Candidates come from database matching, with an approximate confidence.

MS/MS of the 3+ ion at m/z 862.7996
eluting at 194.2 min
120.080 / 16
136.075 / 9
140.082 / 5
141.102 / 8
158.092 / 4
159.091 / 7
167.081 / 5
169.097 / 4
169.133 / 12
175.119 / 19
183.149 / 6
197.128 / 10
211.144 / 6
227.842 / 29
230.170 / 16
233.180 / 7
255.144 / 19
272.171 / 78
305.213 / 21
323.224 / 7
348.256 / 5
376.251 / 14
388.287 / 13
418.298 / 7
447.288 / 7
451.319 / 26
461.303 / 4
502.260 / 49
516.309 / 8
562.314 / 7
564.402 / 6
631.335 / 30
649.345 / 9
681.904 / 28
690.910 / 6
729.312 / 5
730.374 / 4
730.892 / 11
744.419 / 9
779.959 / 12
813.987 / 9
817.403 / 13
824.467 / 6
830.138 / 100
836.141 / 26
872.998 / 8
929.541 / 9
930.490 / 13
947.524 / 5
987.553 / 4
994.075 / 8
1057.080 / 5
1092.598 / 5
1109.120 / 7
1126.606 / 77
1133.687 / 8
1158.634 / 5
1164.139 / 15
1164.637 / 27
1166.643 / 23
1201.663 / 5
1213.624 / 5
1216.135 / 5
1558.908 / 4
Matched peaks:
175.119	y1
272.171	y2
502.260	y4
730.374	y6
817.403	y7
930.490	y8
1126.606	y10
1558.908	y11
779.959	y11^2
872.998	y12^2
929.541	y13^2
376.251	b1
447.288	b2
729.312	b4
730.892	b7^2
158.092	y1-17
255.144	y2-17
1057.080	y16-98^2
516.309	b3-98
631.335	b4-98
744.419	b5-98
681.904	b7-98^2
994.075	b13-98^2
1109.120	b15-98^2
348.256	a1
830.138	precursor-98^3
169.133	internal PV-28
197.128	internal PV
159.091	Imm-W
305.213	intact tag
Interpretation: [+304.2071]-AAS[+79.9663]DIWK[+304.2071]PVLSIDTEPR, confident
Modifications: a TMTpro tag on the N-terminus, phosphorylation on S3 and a TMTpro tag on K7 | Calculated monoisotopic mass: 2585.3752 Da | Share of listed intensity explained: 63% | Bond coverage: 12 of 16 | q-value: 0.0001 | Protein match: Chromosome alignment-maintaining phosphoprotein 1 (CHAMP1, Q96JM3) | Protein positions: 510-526 | Taxon: Homo sapiens | Precursor neutral mass: 2585.377 Da | Residues whose order the peaks leave open: S3-D4, P8-V9, I12-D13, T14-E15

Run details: organism=Homo sapiens. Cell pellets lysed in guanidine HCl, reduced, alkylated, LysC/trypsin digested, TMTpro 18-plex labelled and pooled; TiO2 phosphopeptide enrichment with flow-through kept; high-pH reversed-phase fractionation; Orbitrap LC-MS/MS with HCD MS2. Sample details: method: TMTpro 18-plex, Orbitrap HCD MS2. Protease used: trypsin. The technique used to fragment the peptides was HCD.